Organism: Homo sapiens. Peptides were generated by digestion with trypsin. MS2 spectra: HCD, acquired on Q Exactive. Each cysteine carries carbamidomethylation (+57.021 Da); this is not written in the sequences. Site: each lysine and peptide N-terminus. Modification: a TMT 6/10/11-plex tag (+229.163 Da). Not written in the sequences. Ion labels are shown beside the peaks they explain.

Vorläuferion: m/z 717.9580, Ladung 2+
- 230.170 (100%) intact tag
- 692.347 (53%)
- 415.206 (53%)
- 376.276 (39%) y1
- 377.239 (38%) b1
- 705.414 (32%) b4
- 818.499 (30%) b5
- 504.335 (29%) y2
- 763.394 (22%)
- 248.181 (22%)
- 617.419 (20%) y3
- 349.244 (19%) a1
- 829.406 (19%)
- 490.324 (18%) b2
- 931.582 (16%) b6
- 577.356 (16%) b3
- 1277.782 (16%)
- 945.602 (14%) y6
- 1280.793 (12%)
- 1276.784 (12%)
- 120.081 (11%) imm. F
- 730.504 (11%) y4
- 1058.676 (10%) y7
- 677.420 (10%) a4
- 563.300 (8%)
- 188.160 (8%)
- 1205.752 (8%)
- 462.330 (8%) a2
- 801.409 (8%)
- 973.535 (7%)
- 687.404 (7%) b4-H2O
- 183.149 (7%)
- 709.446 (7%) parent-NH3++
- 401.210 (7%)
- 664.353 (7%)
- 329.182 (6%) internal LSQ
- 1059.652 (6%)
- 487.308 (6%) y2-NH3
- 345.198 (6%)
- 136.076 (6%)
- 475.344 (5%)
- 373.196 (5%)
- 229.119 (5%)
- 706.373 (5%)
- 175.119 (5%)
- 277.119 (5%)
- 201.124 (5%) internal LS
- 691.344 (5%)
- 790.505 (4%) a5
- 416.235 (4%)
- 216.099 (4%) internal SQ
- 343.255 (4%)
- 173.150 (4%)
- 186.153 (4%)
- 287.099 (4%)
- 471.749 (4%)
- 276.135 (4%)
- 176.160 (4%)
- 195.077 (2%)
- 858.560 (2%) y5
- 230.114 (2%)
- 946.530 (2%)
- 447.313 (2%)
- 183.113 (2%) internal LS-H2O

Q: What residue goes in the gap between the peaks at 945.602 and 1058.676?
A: Delta = 113.074; match: leucine or isoleucine (L/I) (residue mass 113.084).

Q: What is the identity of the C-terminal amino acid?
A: That is lysine (K).

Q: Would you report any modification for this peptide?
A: None.

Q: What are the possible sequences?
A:
* FLSQLIQK, probability 99%

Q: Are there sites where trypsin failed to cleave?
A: There are none.